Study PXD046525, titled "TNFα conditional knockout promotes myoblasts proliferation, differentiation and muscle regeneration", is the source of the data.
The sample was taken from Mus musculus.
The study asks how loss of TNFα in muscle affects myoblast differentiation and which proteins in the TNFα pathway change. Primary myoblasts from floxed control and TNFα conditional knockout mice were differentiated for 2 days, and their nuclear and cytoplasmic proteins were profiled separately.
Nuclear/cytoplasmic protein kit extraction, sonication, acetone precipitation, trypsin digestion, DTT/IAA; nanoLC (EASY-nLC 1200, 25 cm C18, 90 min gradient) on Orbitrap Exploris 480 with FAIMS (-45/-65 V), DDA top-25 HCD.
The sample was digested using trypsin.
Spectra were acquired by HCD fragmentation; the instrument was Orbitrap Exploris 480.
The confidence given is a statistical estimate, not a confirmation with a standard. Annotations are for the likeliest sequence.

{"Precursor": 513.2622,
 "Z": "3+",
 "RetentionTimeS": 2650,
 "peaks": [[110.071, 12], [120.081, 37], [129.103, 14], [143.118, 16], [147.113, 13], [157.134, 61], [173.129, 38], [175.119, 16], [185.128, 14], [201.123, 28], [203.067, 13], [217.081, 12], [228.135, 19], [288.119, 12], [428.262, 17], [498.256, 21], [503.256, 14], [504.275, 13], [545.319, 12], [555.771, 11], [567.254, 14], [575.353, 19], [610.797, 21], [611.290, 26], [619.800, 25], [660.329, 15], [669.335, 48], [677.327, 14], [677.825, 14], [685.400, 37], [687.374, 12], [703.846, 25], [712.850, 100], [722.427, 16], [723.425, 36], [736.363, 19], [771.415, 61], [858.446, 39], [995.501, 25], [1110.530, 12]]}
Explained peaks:
m/z 175.119: y1
m/z 545.319: y4
m/z 771.415: y6
m/z 858.446: y7
m/z 995.501: y8
m/z 498.256: y8 2+
m/z 1110.530: y9
m/z 555.771: y9 2+
m/z 619.800: y10 2+
m/z 669.335: y11 2+
m/z 712.850: y12 2+
m/z 201.123: b2
m/z 610.797: y10-H2O 2+
m/z 611.290: y10-NH3 2+
m/z 660.329: y11-H2O 2+
m/z 703.846: y12-H2O 2+
m/z 173.129: a2
m/z 157.134: internal AL-CO
m/z 185.128: internal AL
m/z 228.135: internal VQ
m/z 110.071: immonium H
What it could be: {"LSVQDHSPEALWR": "99%"}
Modifications: none | Molecular formula: C68H104N20O21 | Precursor mass error: -2.4 ppm | Share of listed intensity explained: 65% | Backbone bonds with an ion: 9 of 12 | Protein: Dystonin (Dst, S4R1P5) | Position in protein: 5745-5757 | Neutral mass: 1536.765 Da